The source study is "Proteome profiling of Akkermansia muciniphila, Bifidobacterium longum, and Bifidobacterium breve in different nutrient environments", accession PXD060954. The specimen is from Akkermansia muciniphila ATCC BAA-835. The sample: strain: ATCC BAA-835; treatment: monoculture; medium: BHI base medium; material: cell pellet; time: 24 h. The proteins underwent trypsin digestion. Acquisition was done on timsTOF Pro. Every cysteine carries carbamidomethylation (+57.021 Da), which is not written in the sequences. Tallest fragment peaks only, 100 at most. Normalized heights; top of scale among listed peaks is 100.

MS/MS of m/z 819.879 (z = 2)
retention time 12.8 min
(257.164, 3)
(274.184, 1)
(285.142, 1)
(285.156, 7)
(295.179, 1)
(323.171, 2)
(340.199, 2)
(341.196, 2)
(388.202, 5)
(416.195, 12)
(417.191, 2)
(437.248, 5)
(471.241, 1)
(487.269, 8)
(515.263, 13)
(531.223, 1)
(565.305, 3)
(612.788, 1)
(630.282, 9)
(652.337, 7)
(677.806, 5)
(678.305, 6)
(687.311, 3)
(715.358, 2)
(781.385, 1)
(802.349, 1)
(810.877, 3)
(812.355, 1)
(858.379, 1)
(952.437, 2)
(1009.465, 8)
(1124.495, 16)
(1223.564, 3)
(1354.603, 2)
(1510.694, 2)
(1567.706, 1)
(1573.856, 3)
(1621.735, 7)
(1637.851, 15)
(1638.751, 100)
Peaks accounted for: 274.184 y2; 437.248 y3; 565.305 y4; 652.337 y5; 781.385 y6; 952.437 y8; 1009.465 y9; 1124.495 y10; 1223.564 y11; 1354.603 y12; 677.806 y12^2; 1510.694 y14; 1567.706 y15; 285.156 b4; 416.195 b5; 515.263 b6; 630.282 b7; 687.311 b8; 858.379 b10; 257.164 y2-17; 388.202 a5; 487.269 a6; 810.877 prec-18^2; 1638.751 prec; 678.305 y12^2 isotope
Sequences that fit:
- AGGVMVDGGNESQYVR (confident)
PTMs: none | Molecular formula: C67H107N21O25S | Calculated mass: 1637.7468 Da | Intensity explained: 84% | Backbone bonds with an ion: 12 of 15 | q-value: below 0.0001 | Species: Akkermansia muciniphila | Precursor neutral mass: 1637.743 Da | Stretches of unproven order: G3-V4, G9-N10, V15-R16